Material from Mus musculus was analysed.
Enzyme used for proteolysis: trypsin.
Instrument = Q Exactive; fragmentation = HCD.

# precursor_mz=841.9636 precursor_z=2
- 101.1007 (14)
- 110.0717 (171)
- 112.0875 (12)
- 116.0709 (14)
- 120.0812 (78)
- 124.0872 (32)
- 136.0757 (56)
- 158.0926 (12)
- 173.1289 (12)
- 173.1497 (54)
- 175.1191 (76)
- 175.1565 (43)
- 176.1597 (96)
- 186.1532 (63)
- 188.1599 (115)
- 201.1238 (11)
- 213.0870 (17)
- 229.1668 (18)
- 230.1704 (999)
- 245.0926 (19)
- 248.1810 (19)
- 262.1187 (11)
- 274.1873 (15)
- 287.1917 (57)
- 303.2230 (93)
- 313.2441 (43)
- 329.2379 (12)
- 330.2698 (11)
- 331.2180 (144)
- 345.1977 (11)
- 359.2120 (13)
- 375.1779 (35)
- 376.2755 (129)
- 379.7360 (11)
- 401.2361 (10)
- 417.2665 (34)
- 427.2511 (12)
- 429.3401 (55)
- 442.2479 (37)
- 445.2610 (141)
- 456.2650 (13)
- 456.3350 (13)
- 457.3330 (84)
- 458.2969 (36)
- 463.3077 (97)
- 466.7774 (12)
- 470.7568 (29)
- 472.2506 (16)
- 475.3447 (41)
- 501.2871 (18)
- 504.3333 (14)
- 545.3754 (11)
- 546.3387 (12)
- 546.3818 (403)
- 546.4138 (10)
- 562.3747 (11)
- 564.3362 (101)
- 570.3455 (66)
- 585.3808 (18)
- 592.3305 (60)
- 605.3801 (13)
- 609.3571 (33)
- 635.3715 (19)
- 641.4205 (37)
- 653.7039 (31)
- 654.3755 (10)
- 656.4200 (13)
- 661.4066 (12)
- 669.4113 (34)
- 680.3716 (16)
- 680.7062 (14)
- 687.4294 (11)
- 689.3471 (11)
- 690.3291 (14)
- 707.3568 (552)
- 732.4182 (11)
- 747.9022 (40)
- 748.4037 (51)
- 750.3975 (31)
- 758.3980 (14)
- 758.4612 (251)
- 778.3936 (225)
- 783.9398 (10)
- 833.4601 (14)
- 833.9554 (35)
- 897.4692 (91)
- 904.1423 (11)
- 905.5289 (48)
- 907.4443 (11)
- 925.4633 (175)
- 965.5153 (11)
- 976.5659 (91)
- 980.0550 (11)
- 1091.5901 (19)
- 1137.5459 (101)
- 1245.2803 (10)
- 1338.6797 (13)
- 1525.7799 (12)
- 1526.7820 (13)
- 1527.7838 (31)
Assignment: [TMT6plex]-TNFDAFPDK[TMT6plex]VA
Confidence in the match: very strong
Runners-up: n/a
Elemental formula: C72[13C]8H121N15[15N]2O22 | Monoisotopic mass: 1681.9081 Da | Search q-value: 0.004 | Measured neutral mass: 1681.913 Da | Residues the ladder does not order: V10-A11
Peak annotations: 120.0812: immonium F, 213.0870: PD internal, 230.1704: tag ion, 262.1187: NF internal, 303.2230: a1, 331.2180: b1, 379.7360: y5++, 417.2665: a2, 427.2511: b2-H2O, 429.3401: K[TMT6plex]V-CO internal, 445.2610: b2, 457.3330: K[TMT6plex]V internal, 546.3818: y3, 564.3362: a3, 570.3455: PDK[TMT6plex] internal, 592.3305: b3, 661.4066: y4, 669.4113: PDK[TMT6plex]V internal, 689.3471: b4-H2O, 690.3291: b4-NH3, 707.3568: b4, 747.9022: b9++, 748.4037: b9++ isotope, 750.3975: a5, 758.4612: y5, 778.3936: b5, 897.4692: a6, 905.5289: y6, 907.4443: b6-H2O, 925.4633: b6, 976.5659: y7, 1091.5901: y8, 1137.5459: b8